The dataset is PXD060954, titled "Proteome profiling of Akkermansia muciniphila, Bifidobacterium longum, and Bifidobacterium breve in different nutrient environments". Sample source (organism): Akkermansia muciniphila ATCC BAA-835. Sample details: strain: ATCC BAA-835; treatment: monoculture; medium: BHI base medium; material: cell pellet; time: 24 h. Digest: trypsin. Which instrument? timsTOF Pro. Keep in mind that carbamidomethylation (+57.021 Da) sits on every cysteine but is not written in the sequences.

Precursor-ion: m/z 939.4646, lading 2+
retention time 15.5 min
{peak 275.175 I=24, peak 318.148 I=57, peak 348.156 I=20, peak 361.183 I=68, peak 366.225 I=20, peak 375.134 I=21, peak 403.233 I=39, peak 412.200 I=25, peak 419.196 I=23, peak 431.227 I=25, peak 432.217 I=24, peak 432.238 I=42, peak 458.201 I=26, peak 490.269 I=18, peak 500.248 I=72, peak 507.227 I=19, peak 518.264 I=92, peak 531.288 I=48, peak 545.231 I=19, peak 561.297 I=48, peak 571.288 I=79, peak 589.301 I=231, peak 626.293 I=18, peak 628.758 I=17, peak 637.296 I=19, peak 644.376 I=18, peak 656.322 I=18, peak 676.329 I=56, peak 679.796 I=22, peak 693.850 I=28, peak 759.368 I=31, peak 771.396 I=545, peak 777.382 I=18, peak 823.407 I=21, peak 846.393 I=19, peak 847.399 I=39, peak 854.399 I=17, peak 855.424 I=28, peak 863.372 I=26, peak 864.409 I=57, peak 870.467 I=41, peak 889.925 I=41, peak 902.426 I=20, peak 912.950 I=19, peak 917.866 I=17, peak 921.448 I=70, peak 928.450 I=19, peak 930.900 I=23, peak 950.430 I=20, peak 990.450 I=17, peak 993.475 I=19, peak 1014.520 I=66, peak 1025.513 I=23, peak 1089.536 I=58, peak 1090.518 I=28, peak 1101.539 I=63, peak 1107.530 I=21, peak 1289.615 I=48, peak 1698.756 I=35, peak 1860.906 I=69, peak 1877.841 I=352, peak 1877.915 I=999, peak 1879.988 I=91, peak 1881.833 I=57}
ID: VAM(ox)LSASTSGSVPELAADR
Conf.: 99%
Mass error: -2.9 ppm | Cleavages seen: 14 of 18 | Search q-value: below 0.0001 | Measured neutral mass: 1876.915 Da
Fragment matches: b3 at 318.148 | M(ox)LS internal at 348.156 | y3 at 361.183 | a4 at 403.233 | AM(ox)LS internal at 419.196 | b4 at 431.227 | y4 at 432.217 | a5 at 490.269 | b5-H2O at 500.248 | b5 at 518.264 | b6-H2O at 571.288 | b6 at 589.301 | b7 at 676.329 | b8-H2O at 759.368 | y7 at 771.396 | b8 at 777.382 | b9-H2O at 846.393 | y17 2+ at 854.399 | b9 at 864.409 | y8 at 870.467 | y18 2+ at 889.925 | b10 at 921.448 | b11-H2O at 990.450 | y10 at 1014.520 | b12-H2O at 1089.536 | y11 at 1101.539 | b12 at 1107.530 | y13 at 1289.615 | p at 1877.915